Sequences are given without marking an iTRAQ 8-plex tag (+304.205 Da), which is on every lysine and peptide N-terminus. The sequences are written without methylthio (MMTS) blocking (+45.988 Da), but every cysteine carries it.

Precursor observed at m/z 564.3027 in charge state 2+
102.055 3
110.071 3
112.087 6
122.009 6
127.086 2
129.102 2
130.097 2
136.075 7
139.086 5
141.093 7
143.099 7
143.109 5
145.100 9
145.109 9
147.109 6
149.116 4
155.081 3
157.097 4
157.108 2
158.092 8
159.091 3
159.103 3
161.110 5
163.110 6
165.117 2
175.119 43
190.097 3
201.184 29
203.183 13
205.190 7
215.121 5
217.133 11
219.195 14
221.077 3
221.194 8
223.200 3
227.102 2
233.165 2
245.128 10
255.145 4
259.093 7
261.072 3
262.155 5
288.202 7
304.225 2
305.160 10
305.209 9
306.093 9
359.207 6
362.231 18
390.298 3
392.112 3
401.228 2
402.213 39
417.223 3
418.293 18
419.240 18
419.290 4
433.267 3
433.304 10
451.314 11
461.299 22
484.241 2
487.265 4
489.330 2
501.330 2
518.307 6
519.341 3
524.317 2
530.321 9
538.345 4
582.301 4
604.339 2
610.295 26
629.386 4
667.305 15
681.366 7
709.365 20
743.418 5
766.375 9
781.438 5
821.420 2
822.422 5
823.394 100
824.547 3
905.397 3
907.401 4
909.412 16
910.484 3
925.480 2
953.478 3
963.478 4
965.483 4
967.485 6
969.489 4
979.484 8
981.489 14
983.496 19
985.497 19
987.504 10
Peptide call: GVCVPFR (98%)
Mods: only the fixed ones; Molecular formula: C43[13C]7H82N13[15N]O11S2; Calculated mass: 1126.5934 Da; Precursor mass error: -2.3 ppm; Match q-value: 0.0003
Annotation:
y1	175.119
y3	419.240
y4	518.307
y5	667.305
y6	766.375
b1	362.231
b2	461.299
b3	610.295
b4	709.365
b6	953.478
y1-H2O	157.108
y1-NH3	158.092
y2-NH3	305.160
y3-H2O	401.228
y3-NH3	402.213
a2	433.304
a3	582.301
a4	681.366
R-NH3 immonium	112.087

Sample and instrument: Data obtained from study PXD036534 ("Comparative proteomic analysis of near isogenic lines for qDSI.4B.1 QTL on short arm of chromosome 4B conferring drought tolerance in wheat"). The sample was taken from Triticum aestivum. Experimental condition: strain: near-isogenic line pair qDSI.4B.1-8; material: flag leaf; time: 7 days after anthesis; fraction: 8. Proteins were digested with trypsin. Run on Q Exactive HF.